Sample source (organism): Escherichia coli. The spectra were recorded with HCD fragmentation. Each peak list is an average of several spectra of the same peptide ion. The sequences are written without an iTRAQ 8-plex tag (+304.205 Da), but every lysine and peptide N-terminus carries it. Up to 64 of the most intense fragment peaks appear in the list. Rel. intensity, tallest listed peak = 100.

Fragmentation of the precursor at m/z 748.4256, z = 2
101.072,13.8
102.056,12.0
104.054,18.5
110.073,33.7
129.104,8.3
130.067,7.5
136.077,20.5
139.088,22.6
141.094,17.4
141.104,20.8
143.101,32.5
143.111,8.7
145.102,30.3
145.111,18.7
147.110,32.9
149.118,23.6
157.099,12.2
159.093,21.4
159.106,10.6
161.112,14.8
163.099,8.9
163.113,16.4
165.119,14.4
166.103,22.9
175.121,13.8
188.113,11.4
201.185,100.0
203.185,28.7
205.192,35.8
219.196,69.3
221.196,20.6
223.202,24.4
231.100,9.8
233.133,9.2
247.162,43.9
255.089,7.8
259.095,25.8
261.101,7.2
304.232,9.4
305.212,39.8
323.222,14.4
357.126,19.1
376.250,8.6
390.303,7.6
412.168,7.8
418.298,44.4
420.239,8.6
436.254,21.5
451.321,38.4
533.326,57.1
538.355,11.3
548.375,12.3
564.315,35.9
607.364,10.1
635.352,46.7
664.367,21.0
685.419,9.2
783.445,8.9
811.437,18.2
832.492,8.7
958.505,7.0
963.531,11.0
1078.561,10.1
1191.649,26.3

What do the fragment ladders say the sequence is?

The precursor appears at m/z 748.4256 with charge 2+; its neutral mass is 1494.837 Da.

y ladder, starting at 19.018 for water plus a proton, read from the C-terminus:
y1 451.321: +432.303 = K(+304.21)
y2 538.355: +87.034 = S
y3 685.419: +147.064 = F
y4 832.492: +147.073 = F
y5 963.531: +131.039 = M
y6 1078.561: +115.030 = D
From the final y ion to the full peptide (MH+): 417.28 = L/I with the terminal +304.21

b ladder, read from the N-terminal end, beginning with a proton (1.007):
b1 418.298: +417.291 = L/I with the terminal +304.21
b2 533.326: +115.028 = D
b3 664.367: +131.041 = M
b4 811.437: +147.070 = F
b5 958.505: +147.068 = F
From the last b ion up to MH+ less water: 519.33 = tentatively K(+304.21) + S, order unknown

Match = LDMFFSK, mass (calc.) = 1494.837 Da. These steps cannot tell L from I.

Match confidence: near certain
Peak identities: 451.321: y1; 538.355: y2; 685.419: y3; 832.492: y4; 963.531: y5; 1078.561: y6; 418.298: b1; 533.326: b2; 664.367: b3; 811.437: b4; 958.505: b5; 390.303: a1; 783.445: a4; 104.054: imm(M); 305.212: intact tag